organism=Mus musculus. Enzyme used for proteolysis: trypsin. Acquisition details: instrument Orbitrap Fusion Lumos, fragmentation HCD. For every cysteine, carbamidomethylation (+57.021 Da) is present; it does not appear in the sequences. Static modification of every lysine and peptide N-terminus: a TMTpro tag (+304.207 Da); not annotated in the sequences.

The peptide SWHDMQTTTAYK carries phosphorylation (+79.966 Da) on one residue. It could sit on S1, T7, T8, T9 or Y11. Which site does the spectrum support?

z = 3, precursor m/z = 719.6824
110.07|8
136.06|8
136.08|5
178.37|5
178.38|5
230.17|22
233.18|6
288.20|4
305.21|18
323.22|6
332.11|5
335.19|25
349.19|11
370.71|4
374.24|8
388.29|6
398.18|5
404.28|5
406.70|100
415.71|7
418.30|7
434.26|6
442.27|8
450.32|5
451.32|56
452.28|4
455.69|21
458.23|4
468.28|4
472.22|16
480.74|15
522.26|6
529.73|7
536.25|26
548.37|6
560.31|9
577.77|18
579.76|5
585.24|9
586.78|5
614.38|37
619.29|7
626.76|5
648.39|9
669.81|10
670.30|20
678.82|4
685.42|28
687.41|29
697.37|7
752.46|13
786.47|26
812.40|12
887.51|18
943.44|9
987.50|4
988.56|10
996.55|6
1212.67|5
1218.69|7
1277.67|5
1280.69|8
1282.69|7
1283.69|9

The fragment evidence, b4^2+ at 455.69, b6^2+ at 585.24 and y6 at 988.56, agrees with S1 but not with T7. When tested against b4^2+ at 455.69, y5 at 887.51 and y6 at 988.56, the placement at S1 holds and the placement at T8 does not. S1 fits b4^2+ at 455.69, y4 at 786.47 and y5 at 887.51; the alternative, T9, fails to. S1 bears the modification, and the peptide is S[Phospho]WHDMQTTTAYK.

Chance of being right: 0.99
Ion assignments:
m/z 110.07: imm. H
m/z 136.08: imm. Y
m/z 305.21: intact tag
m/z 349.19: b3-H3PO4^2+
m/z 398.18: b3^2+
m/z 406.70: b4-H3PO4^2+
m/z 451.32: y1
m/z 455.69: b4^2+
m/z 472.22: b5-H3PO4^2+
m/z 536.25: b6-H3PO4^2+
m/z 560.31: b2-H3PO4
m/z 585.24: b6^2+
m/z 586.78: b7-H3PO4^2+
m/z 614.38: y2
m/z 626.76: b7-H2O^2+
m/z 685.42: y3
m/z 697.37: b3-H3PO4
m/z 786.47: y4
m/z 812.40: b4-H3PO4
m/z 887.51: y5
m/z 943.44: b5-H3PO4
m/z 988.56: y6